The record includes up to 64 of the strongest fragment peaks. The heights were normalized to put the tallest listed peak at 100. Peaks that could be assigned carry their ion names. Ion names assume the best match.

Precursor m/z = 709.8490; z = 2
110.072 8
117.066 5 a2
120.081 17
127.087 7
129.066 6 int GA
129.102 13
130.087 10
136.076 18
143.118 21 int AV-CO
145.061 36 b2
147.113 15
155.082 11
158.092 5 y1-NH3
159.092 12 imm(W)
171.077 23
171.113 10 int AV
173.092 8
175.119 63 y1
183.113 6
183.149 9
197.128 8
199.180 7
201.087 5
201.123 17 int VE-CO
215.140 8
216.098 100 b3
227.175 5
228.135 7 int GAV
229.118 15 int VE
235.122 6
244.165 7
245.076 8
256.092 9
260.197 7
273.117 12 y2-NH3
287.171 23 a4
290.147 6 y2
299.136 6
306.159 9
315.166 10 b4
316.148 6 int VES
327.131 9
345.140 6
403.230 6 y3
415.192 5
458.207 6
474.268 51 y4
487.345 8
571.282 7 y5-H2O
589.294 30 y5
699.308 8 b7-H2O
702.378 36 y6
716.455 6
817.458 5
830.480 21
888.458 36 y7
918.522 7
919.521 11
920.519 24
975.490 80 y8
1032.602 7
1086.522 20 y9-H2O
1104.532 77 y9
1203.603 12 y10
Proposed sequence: SGAVESWLDALDR
Assignment confidence: secure
Mods: none | Formula: C61H95N17O22 | Precursor mass error: -0.2 ppm | Explained intensity: 68% | Bond coverage: 11 of 12 | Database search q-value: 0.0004 | Measured neutral mass: 1417.683 Da

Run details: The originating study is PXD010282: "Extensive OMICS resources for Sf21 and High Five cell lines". Organisms in this study: Spodoptera frugiperda and Trichoplusia ni. Experimental condition: strain: Sf21; material: cells; extract: tryptic peptides, high pH reversed-phase prefractionated; method: MaxQuant Andromeda peak list, HCD FTMS. The digesting enzyme was trypsin. Note that fragments of known charge are reported as if singly charged.